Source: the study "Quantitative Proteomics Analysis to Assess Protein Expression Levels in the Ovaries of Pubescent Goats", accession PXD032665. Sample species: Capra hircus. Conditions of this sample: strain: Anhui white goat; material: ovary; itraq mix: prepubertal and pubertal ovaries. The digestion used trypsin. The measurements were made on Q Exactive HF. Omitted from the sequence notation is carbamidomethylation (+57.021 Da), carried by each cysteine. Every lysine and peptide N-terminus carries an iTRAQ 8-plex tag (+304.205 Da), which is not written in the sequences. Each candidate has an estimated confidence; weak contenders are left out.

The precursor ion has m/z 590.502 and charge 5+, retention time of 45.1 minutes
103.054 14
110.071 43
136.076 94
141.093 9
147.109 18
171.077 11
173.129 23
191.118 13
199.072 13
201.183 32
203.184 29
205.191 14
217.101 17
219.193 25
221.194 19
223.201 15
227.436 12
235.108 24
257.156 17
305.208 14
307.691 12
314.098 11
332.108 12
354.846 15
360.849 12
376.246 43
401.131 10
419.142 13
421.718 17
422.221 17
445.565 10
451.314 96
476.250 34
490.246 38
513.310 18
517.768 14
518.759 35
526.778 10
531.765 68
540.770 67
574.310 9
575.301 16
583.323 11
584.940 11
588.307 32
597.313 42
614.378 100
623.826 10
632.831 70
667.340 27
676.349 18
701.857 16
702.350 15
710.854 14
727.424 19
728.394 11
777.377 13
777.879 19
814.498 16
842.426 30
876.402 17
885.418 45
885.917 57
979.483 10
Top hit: AHVDDHTLASSN(deam)TDFAFSLYK
Certainty: highly likely
Mods: deamidation on N12
Formula: C118[13C]14H198N32[15N]2O42
Calculated monoisotopic mass: 2947.4813 Da
Intensity explained: 69%
Interpreted peaks: Imm-H at 110.071, Imm-Y at 136.076, FS internal at 235.108, b2++ at 257.156, y2++ at 307.691, N(deam)TD-H2O internal at 314.098, N(deam)TD internal at 332.108, b7+++ at 360.849, b1 at 376.246, SN(deam)TD internal at 419.142, b5++ at 421.718, b9+++ at 422.221, y1 at 451.314, b6++ at 490.246, b2 at 513.310, b7-H2O++ at 531.765, b7++ at 540.770, b8-H2O++ at 588.307, b8++ at 597.313, y2 at 614.378, b9-H2O++ at 623.826, b9++ at 632.831, b10-H2O++ at 667.340, b10++ at 676.349, b11-H2O++ at 710.854, b12++ at 777.377, b12++ M+1 at 777.879, y4 at 814.498, b5 at 842.426, b14-H2O++ at 876.402, b14++ at 885.418, b14++ M+1 at 885.917, b6 at 979.483